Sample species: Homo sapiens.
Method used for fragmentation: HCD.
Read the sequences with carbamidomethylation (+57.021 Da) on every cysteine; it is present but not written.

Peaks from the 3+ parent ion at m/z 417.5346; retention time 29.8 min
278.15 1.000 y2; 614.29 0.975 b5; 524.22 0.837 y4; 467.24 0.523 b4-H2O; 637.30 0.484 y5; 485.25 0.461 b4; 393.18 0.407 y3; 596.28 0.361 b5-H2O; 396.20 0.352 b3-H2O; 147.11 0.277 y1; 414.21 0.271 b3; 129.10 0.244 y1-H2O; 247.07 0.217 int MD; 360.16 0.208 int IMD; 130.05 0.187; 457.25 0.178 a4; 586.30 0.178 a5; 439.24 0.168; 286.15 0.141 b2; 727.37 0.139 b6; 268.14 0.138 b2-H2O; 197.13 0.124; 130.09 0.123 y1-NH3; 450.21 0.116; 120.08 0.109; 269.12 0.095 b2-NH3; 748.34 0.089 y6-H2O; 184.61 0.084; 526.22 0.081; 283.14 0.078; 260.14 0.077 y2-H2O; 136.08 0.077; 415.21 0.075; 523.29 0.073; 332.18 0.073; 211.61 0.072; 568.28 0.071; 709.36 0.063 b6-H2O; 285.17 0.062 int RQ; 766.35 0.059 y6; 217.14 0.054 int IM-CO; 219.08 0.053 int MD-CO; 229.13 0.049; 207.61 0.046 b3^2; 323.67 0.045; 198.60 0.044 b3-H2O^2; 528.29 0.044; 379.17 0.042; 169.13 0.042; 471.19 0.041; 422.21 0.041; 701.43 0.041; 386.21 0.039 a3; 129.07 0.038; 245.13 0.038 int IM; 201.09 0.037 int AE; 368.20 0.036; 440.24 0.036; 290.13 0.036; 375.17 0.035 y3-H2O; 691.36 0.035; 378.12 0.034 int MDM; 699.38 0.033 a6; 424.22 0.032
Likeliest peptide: ERQAEIMDMK
Certainty: confident
Theoretical neutral mass: 1249.5795 Da; Cleavages seen: 8 of 9; Source protein: Charged multivesicular body protein 2a (CHMP2A, O43633); Position in protein: 130-139; Taxon: Homo sapiens; Residues the ladder does not order: E1-R2